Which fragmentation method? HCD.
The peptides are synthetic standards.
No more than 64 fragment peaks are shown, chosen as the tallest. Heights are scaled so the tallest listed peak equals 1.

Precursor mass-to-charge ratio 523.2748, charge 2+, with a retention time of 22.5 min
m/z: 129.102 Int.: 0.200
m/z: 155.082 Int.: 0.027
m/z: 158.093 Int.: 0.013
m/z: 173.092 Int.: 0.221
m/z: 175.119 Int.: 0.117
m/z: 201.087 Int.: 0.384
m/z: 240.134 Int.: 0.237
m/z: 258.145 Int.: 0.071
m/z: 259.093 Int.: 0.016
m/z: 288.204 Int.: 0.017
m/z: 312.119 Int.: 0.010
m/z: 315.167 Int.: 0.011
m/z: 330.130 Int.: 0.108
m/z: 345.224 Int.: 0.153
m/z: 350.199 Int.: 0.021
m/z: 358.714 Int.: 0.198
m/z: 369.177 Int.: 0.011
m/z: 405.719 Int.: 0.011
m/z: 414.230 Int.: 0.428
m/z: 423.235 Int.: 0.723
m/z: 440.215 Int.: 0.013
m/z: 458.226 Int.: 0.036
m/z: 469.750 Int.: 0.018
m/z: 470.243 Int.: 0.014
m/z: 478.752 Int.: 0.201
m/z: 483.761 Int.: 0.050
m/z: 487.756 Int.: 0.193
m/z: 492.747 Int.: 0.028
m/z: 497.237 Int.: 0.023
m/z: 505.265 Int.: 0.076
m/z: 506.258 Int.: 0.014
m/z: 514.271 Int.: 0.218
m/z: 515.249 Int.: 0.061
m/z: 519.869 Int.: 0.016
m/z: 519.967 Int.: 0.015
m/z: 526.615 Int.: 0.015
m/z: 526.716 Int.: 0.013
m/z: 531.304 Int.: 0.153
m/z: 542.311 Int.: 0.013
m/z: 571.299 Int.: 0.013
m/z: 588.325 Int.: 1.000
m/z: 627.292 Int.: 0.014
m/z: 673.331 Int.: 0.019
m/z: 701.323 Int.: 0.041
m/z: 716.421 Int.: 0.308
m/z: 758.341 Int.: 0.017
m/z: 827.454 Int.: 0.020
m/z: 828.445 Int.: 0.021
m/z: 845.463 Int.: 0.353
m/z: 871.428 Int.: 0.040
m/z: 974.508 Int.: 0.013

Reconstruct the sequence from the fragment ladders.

The precursor at m/z 523.2748 with charge 2+ has a neutral mass of 1044.535 Da.

y series, C-terminal end first, starting from the mass of water plus a proton (19.018):
y1 175.119: +156.101 = R
y2 288.204: +113.085 = L/I
y3 345.224: +57.020 = G
y4 531.304: +186.080 = W
y5 588.325: +57.021 = G
y6 716.421: +128.096 = K
y7 845.463: +129.042 = E
y8 974.508: +129.045 = E
From the end of the y ladder to the whole peptide (MH+): 71.03 = A

b series, read from the N-terminus, starting from a proton (1.007):
b2 201.087: +200.080 = possibly A + E (order not shown)
b3 330.130: +129.043 = E
b4 458.226: +128.096 = K
b5 515.249: +57.023 = G
b6 701.323: +186.074 = W
b7 758.341: +57.018 = G
b8 871.428: +113.087 = L/I
Delta (MH+ - H2O - last b): 156.10 = R

For the matched peptide, AEEKGWGIR, the calculated mass is 1044.535 Da. These steps cannot tell L from I.

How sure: confident, 99%
Peak assignments: 158.09 [y1-NH3], 173.09 [a2], 175.12 [y1], 201.09 [b2], 240.13 [EK-H2O internal], 258.15 [EK internal], 259.09 [EE internal], 288.20 [y2], 312.12 [b3-H2O], 315.17 [EKG internal], 330.13 [b3], 345.22 [y3], 350.20 [y6-NH3++], 358.71 [y6++], 414.23 [y7-H2O++], 423.24 [y7++], 440.22 [b4-H2O], 458.23 [b4], 478.75 [y8-H2O++], 487.76 [y8++], 497.24 [b5-H2O], 514.27 [prec-H2O++], 515.25 [b5], 531.30 [y4], 571.30 [y5-NH3], 588.33 [y5], 673.33 [a6], 701.32 [b6], 716.42 [y6], 758.34 [b7], 827.45 [y7-H2O], 845.46 [y7], 871.43 [b8], 974.51 [y8]